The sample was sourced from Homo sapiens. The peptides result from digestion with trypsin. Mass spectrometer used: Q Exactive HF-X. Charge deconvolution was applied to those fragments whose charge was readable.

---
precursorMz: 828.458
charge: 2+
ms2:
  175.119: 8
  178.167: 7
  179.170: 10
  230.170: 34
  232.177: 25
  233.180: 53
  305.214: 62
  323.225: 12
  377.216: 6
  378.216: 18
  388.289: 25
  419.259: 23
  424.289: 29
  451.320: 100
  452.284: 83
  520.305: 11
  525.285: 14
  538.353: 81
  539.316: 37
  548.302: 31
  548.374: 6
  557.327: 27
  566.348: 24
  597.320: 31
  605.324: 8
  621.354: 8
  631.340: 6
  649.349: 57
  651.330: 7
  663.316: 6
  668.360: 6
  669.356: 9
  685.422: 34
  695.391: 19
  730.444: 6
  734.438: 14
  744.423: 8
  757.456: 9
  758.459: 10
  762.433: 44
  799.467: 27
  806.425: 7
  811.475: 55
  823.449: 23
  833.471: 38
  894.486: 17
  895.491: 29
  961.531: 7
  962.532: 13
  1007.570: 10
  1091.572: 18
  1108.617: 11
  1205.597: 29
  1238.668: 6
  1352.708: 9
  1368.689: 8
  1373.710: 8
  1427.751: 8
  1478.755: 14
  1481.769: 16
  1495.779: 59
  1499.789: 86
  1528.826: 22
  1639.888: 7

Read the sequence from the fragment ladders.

The precursor has m/z 828.458 and charge 2+, which gives a neutral mass of 1654.901 Da.

Series: y; read from: C-terminus; start: water plus a proton (19.018):
y1 451.320: +432.302 = K(+304.21)
y2 566.348: +115.028 = D
y3 695.391: +129.043 = E
y4 823.449: +128.058 = Q
y5 894.486: +71.037 = A
y6 1007.570: +113.084 = L/I
y7 1108.617: +101.047 = T
The gap from the last y ion to the whole peptide (MH+) is 547.29, which corresponds to possibly D + Q, or E + N, or G + W, after taking off the terminal +304.21 (order not shown)

b series, reading in from the N-terminus, initial value a proton (1.007):
b1 419.259: +418.252 = N with the terminal +304.21
b2 548.302: +129.043 = E
b3 649.349: +101.047 = T
b4 762.433: +113.084 = L/I
b5 833.471: +71.038 = A
b6 961.531: +128.060 = Q
b8 1205.597: +244.066 = possibly D + E (order not shown)
End of the b ladder to MH+ - H2O: 432.30 = K(+304.21)

The assignment is (tmtpro)-NETIAQEDK(tmtpro), and calculation gives its mass as 1654.902 Da. The mass differences alone cannot distinguish L from I.

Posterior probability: 99%
Marked peaks: 451.320 is y1+, 566.348 is y2+, 695.391 is y3+, 823.449 is y4+, 894.486 is y5+, 1007.570 is y6+, 1108.617 is y7+, 419.259 is b1+, 548.302 is b2+, 649.349 is b3+, 762.433 is b4+, 833.471 is b5+, 961.531 is b6+, 1205.597 is b8+, 806.425 is y4-NH3+, 631.340 is b3-H2O+, 744.423 is b4-H2O+, 520.305 is a2+, 621.354 is a3+, 734.438 is a4+, 305.214 is cleaved tag